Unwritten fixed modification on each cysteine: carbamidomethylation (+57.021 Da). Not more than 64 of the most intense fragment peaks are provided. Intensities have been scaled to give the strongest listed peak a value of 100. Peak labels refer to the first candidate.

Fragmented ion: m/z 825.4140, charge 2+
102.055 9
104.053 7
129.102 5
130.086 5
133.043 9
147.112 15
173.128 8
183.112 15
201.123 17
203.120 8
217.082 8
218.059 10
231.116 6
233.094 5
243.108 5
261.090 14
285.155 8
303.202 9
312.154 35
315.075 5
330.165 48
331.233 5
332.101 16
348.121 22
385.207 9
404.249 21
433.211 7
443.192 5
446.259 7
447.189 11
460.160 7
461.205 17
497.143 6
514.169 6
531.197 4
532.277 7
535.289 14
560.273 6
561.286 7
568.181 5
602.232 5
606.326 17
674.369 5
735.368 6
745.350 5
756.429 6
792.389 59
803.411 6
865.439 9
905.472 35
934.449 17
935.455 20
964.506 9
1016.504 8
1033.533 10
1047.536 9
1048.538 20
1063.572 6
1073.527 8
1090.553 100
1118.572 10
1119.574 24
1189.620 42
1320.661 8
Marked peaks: Imm-E (102.055), Imm-M (104.053), y(1)-H2O (129.102), y(1)-NH3 (130.086), y(1) (147.112), a(2) (173.128), b(2)-H2O (183.112), b(2) (201.123), int(MV-CO) (203.120), int(SE) (217.082), int(MV) (231.116), int(MT) (233.094), int(EM) (261.090), int(VGQ) (285.155), y(3) (303.202), b(3)-H2O (312.154), b(3) (330.165), int(SEM) (348.121), y(4) (404.249), a(4) (433.211), b(4)-H2O (443.192), int(SEMV) (447.189), b(4) (461.205), a(5) (532.277), y(5) (535.289), b(5) (560.273), y(6) (606.326), y(7) (735.368), b(7) (745.350), y(8) (792.389), y(9) (905.472), y(10)-NH3 (1016.504), y(10) (1033.533), y(11)-NH3 (1073.527), y(11) (1090.553), y(12) (1189.620), y(13) (1320.661)
Leading candidate: LSEMVGQLGEAMTGVK (confident, 99%)
Modified residues: none
Elemental formula: C69H120N18O24S2
Error: -1.8 ppm
Matched intensity: 72%
Protein match: Transmembrane emp24 domain-containing protein (LOC116308544, A0A6P8J5A1)
Location: 132-147
Stretches of unproven order: L1-S2, G14-V15
Likely also present: CGNQAAIMELDDALK (2+), giving b(2) (218.059), y(3) (331.233), b(3) (332.101), y(4) (446.259), b(4) (460.160), b(5) (531.197), y(5) (561.286), b(6) (602.232), y(6) (674.369), y(7) (803.411), y(8) (934.449), y(9) (1047.536), y(10) (1118.572)

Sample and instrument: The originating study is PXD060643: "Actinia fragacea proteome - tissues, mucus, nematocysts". Sample: Actinia fragacea. Recorded for this sample: material: nematocysts; extract: SDT buffer protein extract, trypsin digest. Enzyme: trypsin. Instrument used: Q Exactive HF.